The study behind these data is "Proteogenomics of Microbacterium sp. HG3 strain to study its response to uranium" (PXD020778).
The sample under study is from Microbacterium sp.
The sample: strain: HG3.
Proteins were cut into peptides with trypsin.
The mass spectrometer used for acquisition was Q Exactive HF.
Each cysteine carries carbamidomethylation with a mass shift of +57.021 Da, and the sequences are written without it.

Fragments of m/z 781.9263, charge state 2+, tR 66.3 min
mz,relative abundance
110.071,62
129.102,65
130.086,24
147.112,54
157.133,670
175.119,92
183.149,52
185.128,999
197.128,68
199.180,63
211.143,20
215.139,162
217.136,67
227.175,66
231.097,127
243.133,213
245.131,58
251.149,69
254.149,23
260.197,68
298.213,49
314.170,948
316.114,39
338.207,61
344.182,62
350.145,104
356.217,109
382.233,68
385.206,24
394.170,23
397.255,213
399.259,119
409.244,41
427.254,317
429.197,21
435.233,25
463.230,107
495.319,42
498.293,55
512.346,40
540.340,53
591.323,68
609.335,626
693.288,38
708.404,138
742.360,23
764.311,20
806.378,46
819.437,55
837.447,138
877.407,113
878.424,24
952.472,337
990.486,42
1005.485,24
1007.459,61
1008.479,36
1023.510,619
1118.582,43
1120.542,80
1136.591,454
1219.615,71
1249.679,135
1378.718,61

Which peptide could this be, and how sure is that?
{"ALEILADEVPDHLK": "99%"}

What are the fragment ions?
{"b(2)": 185.128, "b(3)": 314.170, "a(2)": 157.133, "y(5)": 609.335, "y(9)": 1023.510, "y(10)": 1136.591, "y(8)": 952.472, "b(4)": 427.254, "internal LE": 243.133, "y(3)": 397.255, "internal LE-CO": 215.139, "y(7)": 837.447, "y(6)": 708.404, "y(11)": 1249.679, "a(4)": 399.259, "internal LEI": 356.217, "internal PDHL": 463.230, "internal PDH": 350.145, "internal HL": 251.149, "y(2)": 260.197, "internal VP": 197.128, "y(5)-H2O": 591.323, "internal IL": 227.175, "y(1)-H2O": 129.102, "internal IL-CO": 199.180, "H immonium": 110.071, "y(12)": 1378.718, "internal LEI-H2O": 338.207, "y(7)-H2O": 819.437, "y(1)": 147.112, "b(5)": 540.340, "internal ILA": 298.213, "y(10)-H2O": 1118.582, "b(4)-H2O": 409.244, "a(5)": 512.346, "internal ADE": 316.114, "y(1)-NH3": 130.086, "internal LADE": 429.197}

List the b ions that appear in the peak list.
b2, b3, b4 and b5.

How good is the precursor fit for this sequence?
The expected m/z is 781.9249, making the error +1.8 ppm.

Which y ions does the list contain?
y1, y2, y3, y5, y6, y7, y8, y9, y10, y11 and y12.